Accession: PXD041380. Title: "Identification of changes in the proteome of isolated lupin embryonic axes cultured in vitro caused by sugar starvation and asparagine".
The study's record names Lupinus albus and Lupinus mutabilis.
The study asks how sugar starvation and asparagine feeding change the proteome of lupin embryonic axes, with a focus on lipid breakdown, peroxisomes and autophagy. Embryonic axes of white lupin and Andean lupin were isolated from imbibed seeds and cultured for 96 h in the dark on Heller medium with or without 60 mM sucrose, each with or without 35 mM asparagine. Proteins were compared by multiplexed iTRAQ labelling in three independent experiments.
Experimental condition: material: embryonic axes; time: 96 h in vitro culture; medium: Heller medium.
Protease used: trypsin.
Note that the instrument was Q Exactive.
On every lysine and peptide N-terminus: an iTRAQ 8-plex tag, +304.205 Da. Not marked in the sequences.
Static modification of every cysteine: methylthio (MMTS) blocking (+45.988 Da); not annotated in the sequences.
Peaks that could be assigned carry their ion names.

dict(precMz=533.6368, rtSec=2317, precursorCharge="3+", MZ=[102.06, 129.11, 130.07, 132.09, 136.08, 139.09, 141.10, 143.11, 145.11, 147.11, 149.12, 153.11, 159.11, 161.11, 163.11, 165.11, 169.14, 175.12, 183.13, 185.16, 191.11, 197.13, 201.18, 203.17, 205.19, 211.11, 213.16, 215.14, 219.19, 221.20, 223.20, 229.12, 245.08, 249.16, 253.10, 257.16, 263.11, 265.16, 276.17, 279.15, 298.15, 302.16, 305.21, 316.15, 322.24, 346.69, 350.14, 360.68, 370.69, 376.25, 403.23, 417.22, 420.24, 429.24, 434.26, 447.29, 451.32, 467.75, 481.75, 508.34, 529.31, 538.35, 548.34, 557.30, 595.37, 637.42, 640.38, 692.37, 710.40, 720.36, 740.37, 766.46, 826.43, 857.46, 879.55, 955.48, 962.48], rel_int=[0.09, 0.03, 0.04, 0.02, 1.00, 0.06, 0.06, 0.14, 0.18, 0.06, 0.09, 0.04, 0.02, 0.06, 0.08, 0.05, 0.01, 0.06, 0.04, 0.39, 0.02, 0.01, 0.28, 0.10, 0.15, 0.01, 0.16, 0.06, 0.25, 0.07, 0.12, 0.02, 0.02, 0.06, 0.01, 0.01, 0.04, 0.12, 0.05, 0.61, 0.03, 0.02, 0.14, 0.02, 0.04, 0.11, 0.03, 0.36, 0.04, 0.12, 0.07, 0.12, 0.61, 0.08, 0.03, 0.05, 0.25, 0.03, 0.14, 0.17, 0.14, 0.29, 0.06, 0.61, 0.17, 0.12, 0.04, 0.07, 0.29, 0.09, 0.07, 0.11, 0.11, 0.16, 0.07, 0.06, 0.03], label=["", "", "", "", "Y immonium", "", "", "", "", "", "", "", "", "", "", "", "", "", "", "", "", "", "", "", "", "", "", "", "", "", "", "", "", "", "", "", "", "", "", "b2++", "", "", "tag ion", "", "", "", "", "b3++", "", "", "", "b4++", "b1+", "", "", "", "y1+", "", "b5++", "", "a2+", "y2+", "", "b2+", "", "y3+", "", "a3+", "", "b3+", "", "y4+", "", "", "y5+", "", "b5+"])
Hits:
  DHYLEVSK 0.99
Modifications: only the fixed ones | Precursor error: -2.5 ppm | Share of listed intensity explained: 49% | Measured neutral mass: 1597.889 Da | Residues whose order the peaks leave open: none